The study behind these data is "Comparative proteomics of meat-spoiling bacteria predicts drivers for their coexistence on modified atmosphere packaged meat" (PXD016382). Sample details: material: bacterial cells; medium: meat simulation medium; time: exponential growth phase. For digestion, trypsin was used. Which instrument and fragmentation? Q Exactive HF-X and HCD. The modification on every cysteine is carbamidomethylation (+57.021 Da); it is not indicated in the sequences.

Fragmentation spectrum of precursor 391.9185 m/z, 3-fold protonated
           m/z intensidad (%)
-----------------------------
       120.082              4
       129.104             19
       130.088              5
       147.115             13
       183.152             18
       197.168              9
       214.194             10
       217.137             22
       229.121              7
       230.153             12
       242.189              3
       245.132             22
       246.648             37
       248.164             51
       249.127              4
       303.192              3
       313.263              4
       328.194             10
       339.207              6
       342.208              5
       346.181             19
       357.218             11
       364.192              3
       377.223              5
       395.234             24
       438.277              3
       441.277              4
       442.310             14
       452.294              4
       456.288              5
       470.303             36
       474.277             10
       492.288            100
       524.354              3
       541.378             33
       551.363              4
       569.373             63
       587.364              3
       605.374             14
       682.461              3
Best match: KIDLVLPFTK
Assignment confidence: 0.99
Modifications: none
Molecular formula: C57H96N12O14
Calculated monoisotopic mass: 1172.7169 Da
Intensity explained: 93%
Bond coverage: 8 of 9
Protein's organism: Carnobacterium divergens
Neutral mass: 1172.734 Da
Order not fixed by the main ion series: K1-I2
What each peak is:
mz,ion
120.082,immonium F
129.104,y1-H2O
130.088,y1-NH3
147.115,y1
214.194,a2
217.137,int. PF-CO
229.121,int. ID
230.153,y2-H2O
242.189,b2
245.132,int. PF
246.648,y4++
248.164,y2
249.127,int. FT
303.192,y5++
328.194,int. DLV
339.207,b3-H2O
342.208,int. IDL
346.181,int. PFT
357.218,b3
377.223,y3-H2O
395.234,y3
441.277,int. IDLV
442.310,a4
452.294,b4-H2O
470.303,b4
474.277,y4-H2O
492.288,y4
541.378,a5
551.363,b5-H2O
569.373,b5
587.364,y5-H2O
605.374,y5
682.461,b6